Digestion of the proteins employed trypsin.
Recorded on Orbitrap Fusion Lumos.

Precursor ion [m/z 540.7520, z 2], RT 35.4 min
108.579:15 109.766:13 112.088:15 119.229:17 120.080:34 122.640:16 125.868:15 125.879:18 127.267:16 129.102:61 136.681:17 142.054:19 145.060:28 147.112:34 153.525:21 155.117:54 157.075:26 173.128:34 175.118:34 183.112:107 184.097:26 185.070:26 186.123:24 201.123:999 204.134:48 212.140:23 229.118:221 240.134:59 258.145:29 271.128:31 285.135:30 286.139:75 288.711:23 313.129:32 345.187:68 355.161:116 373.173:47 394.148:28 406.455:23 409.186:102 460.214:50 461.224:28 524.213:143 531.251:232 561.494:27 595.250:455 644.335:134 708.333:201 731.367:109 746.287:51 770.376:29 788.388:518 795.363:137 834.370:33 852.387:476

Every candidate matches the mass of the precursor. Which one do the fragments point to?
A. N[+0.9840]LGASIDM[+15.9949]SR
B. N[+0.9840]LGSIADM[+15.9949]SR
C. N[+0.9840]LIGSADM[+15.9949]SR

Answer: B
Matched b and y ions stand at 7 for A, 10 for B and 6 for C.

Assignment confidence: secure
Matched peaks:
112.088 → imm R-NH3
145.060 → int GS
175.118 → y1
201.123 → a2
229.118 → b2
258.145 → a3
286.139 → b3
345.187 → y3-CH4SO
355.161 → b4-H2O
373.173 → b4
409.186 → y3
460.214 → y4-CH4SO
524.213 → y4
531.251 → y5-CH4SO
595.250 → y5
644.335 → y6-CH4SO
708.333 → y6
731.367 → y7-CH4SO
788.388 → y8-CH4SO
795.363 → y7
834.370 → y8-H2O
852.387 → y8